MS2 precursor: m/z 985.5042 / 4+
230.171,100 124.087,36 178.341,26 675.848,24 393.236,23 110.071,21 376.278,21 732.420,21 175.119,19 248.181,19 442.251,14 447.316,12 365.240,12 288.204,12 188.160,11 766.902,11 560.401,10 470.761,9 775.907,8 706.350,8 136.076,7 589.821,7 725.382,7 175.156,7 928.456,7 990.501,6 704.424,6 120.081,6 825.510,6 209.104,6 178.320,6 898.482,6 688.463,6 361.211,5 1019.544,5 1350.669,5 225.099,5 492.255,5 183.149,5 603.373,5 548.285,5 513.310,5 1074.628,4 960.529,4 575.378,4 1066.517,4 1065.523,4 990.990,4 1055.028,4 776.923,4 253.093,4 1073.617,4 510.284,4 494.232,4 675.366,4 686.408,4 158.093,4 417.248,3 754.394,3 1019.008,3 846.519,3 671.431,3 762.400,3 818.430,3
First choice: [TMT6plex]-MMVDK[TMT6plex]DGDVTVTN[Deamidated]DGATILSMMDVDHQIAK[TMT6plex] (uncertain, 40%); else [TMT6plex]-MMVDK[TMT6plex]DGDVTVTNDGATILSMMDVDHQIAK[TMT6plex] isolated at M+1 (outside chance, 25%); else none of these (outside chance, 35%)
Deamidation and a 13C precursor both add about 1 Da.
Measured neutral mass: 3937.988 Da
Fragment annotation (top candidate): 110.071: imm(H); 230.171: intact tag; 361.211: b1; 376.278: y1; 447.316: y2; 492.255: b2; 560.401: y3; 589.821: b6(2+); 671.431: y4-NH3; 675.848: b8(2+); 688.463: y4; 706.350: b4; 725.382: b9(2+); 766.902: b10-H2O(2+); 775.907: b10(2+); 825.510: y5; 990.990: b14(2+); 1055.028: b16(2+)

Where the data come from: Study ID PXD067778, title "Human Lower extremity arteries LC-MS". Organism(s): Homo sapiens. Conditions of this sample: material: lower extremity artery. Proteolytic enzyme: trypsin. Instrument used: TripleTOF 5600. Fragmentation used: HCD.